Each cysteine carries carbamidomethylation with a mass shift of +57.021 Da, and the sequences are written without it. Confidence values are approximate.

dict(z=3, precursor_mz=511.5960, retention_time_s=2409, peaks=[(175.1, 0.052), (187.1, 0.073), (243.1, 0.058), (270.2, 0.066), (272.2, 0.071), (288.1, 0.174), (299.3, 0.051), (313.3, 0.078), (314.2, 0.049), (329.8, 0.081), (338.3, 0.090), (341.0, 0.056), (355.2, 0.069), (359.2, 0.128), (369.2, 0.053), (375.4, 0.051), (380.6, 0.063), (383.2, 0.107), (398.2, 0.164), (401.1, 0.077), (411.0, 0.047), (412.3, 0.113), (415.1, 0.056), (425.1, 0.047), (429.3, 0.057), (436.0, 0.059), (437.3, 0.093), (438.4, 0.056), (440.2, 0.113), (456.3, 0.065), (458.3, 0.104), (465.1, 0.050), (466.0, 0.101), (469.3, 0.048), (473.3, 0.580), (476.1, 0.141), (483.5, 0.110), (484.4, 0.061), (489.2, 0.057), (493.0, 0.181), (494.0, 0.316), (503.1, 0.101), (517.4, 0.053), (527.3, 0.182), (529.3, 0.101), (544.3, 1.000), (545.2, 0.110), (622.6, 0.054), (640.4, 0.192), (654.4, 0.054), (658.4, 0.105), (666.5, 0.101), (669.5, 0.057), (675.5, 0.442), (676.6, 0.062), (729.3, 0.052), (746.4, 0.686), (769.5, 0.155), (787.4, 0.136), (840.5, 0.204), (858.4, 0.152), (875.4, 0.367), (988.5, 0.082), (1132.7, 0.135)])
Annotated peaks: 175.1 is y1; 187.1 is b2; 288.1 is b3 or y2; 329.8 is b7++; 338.3 is y6++; 359.2 is y3; 383.2 is b4-H2O; 401.1 is b4; 440.2 is b5-H2O; 456.3 is y4-NH3; 458.3 is b5; 473.3 is y4; 527.3 is y5-NH3 or b6-H2O; 529.3 is y10-H2O++; 544.3 is y5; 675.5 is y6; 676.6 is y6 M+1; 729.3 is y7-NH3; 746.4 is y7; 787.4 is b8; 858.4 is b9; 875.4 is y8; 988.5 is y9; 1132.7 is y11
Peptide call: ADTLGSLEAMANALR [99%]
Modifications: none
Molecular formula: C63H109N19O23S
Calculated monoisotopic mass: 1531.7664 Da
Error: -0.2 ppm
Matched intensity: 58%
Bonds covered: 11 of 14
Stretches of unproven order: A1-D2, T3-L4, A13-L14

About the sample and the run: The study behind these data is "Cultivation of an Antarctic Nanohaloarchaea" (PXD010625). Experimental condition: run type: fraction series; organism: Candidatus Nanohaloarchaeum antarcticus with Halorubrum lacusprofundi (enrichment co-culture); material: cells (whole cell protein extract); extract: SDS-PAGE gel slice, in-gel trypsin digest; fraction: gel slice 52-95 kDa. The proteins were cleaved with trypsin. Spectrometer: Orbitrap Fusion Lumos. Fragment m/z values are accurate only to about 0.5.